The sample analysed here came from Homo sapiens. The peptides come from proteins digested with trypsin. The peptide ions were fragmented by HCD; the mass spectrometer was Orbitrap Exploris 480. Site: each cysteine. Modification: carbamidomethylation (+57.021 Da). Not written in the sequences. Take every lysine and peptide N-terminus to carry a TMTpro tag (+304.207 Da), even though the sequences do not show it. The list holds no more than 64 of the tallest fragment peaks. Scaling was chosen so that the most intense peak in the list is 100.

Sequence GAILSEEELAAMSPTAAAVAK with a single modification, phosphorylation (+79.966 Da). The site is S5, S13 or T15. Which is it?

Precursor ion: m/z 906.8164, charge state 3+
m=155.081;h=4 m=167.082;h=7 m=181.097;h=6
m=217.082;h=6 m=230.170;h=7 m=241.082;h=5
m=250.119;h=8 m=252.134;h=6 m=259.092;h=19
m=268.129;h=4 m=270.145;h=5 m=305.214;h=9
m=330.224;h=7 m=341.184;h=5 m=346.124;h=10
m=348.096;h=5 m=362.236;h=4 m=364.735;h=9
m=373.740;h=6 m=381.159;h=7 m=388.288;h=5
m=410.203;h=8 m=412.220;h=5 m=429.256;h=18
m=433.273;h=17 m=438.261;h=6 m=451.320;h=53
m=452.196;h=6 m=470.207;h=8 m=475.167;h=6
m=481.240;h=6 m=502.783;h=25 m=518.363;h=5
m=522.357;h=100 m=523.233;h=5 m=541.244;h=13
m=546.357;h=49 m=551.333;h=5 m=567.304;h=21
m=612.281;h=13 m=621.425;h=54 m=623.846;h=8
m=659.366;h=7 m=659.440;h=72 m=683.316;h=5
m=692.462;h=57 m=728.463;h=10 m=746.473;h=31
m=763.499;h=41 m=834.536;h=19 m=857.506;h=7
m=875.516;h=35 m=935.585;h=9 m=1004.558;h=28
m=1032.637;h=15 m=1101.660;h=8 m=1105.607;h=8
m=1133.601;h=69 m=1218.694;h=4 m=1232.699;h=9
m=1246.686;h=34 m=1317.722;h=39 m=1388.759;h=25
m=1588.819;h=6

The position is S13, as in GAILSEEELAAMS(+79.97)PTAAAVAK. On the basis of y7 at 935.585 and y8 at 1032.637, the site that fits is S13, not T15. With the modification on S13 there is a fit to b6 at 875.516, b8 at 1133.601 and b10 at 1317.722; with it on S5 there is not.

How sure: 99%
Explained peaks: int(SE) at 217.08, int(EE-H2O) at 241.08, int(PTA-H2O) at 252.13, int(EE) at 259.09, int(PTA) at 270.15, cleaved tag at 305.21, int(PTAA) at 341.18, int(SEE) at 346.12, b1 at 362.24, y5-NH3²⁺ at 373.74, int(PTAAA) at 412.22, b2 at 433.27, y1 at 451.32, int(SEEE) at 475.17, a3 at 518.36, y2 at 522.36, b3 at 546.36, y9-H3PO4²⁺ at 551.33, y3 at 621.43, b4 at 659.44, y4 at 692.46, b5-H2O at 728.46, b5 at 746.47, y5 at 763.50, y6 at 834.54, b6-H2O at 857.51, b6 at 875.52, y7 at 935.59, b7 at 1004.56, y8 at 1032.64, y9-H3PO4 at 1101.66, a8 at 1105.61, b8 at 1133.60, a9 at 1218.69, y10-H3PO4 at 1232.70, b9 at 1246.69, b10 at 1317.72, b11 at 1388.76, b13-H3PO4 at 1588.82